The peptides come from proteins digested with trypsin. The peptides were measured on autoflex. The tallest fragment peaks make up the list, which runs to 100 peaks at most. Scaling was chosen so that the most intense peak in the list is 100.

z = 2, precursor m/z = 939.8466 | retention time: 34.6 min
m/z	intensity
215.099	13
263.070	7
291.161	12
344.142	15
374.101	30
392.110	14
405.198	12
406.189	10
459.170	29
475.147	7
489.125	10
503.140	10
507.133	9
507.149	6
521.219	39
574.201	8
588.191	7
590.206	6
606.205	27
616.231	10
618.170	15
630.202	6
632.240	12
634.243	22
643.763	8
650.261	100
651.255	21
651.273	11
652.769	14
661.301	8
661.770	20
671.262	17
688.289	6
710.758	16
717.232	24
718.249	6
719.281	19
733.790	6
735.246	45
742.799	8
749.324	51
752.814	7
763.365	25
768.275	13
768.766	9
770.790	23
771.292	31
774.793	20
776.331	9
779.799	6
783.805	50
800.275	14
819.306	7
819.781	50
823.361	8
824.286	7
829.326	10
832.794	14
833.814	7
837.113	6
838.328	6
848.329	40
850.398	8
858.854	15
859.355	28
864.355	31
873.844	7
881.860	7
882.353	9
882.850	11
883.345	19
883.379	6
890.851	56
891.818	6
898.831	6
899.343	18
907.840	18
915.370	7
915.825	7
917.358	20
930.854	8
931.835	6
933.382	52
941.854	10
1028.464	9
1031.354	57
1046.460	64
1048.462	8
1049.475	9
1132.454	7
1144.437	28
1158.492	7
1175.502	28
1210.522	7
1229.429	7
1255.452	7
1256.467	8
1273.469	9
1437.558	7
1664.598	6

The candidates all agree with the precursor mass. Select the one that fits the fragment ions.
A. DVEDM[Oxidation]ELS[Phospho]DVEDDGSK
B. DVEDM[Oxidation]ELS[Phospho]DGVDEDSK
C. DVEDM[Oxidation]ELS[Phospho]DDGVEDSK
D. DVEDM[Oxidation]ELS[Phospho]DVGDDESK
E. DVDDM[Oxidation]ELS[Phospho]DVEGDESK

Option: A; peptide: DVEDM[Oxidation]ELS[Phospho]DVEDDGSK. The b and y ion matches total 20 for A, 15 for B, 15 for C, 17 for D and 3 for E.

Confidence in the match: 0.99
Peaks accounted for: 215.099 b2, 263.070 int DM[Oxidation], 291.161 y3, 344.142 b3, 374.101 int EDM[Oxidation]-H2O, 392.110 int EDM[Oxidation], 406.189 y4, 459.170 b4, 521.219 y5, 588.191 b5-H2O, 606.205 b5, 632.240 y6-H2O, 650.261 y6, 661.770 y12-H3PO4(2+), 710.758 y12(2+), 717.232 b6-H2O, 719.281 y13-H3PO4(2+), 735.246 b6, 749.324 y7, 768.275 y13(2+), 783.805 y14-H3PO4(2+), 824.286 y14-NH3(2+), 832.794 y14(2+), 848.329 b7, 864.355 y8, 890.851 precursor-H3PO4(2+), 907.840 precursor-CH4SO(2+), 917.358 b8-H3PO4, 933.382 y9-H3PO4, 1031.354 y9, 1046.460 y10-H3PO4, 1144.437 y10, 1175.502 y11-H3PO4, 1229.429 b10, 1255.452 y11-H2O, 1256.467 y11-NH3, 1273.469 y11, 1437.558 y13-H3PO4, 1664.598 y14